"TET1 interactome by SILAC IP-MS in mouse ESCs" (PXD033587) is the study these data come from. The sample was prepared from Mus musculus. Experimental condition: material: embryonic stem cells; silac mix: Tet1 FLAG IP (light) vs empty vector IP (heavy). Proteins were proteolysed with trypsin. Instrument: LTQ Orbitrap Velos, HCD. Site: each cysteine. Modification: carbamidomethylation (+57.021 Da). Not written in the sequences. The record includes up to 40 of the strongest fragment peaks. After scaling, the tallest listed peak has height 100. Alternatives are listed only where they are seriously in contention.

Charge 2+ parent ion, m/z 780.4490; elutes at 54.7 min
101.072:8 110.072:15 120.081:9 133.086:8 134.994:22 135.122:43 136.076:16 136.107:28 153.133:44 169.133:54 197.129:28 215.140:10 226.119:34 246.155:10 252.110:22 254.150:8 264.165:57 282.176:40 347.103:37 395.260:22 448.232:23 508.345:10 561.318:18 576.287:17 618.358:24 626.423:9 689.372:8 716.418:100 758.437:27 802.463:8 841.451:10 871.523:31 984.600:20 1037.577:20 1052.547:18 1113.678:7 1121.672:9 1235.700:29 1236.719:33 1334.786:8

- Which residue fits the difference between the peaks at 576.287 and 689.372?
  Here the gap is 113.085, a match for leucine or isoleucine (L/I) with its residue mass of 113.084.

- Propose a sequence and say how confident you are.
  {"GAPVGGHILSYLLEK(+6.02)": "99%"}

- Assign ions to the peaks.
  y13^2	716.418
y2-H2O	264.165
PV-CO internal	169.133
y1	153.133
y1-H2O	135.122
y2	282.176
b3	226.119
y7	871.523
y11	1235.700
PV internal	197.129
y1-NH3	136.107
y6	758.437
y11^2	618.358
PVGGH internal	448.232
y3	395.260
GGH internal	252.110
y8	984.600
b11	1052.547
PVGGHI internal	561.318
b7	576.287
imm. Y	136.076
imm. H	110.072
y4	508.345
y9	1121.672
PVG internal	254.150
b8	689.372
a2	101.072
y12	1334.786
b9	802.463

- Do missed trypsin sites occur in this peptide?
  Zero missed sites.

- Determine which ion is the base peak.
  The peak at m/z 716.418 comes from y13^2, that is, the last 13 residues (PVGGHILSYLLEK), charge 2+.

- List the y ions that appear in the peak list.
  y1, y2, y3, y4, y6, y7, y8, y9, y11, y12 and y13.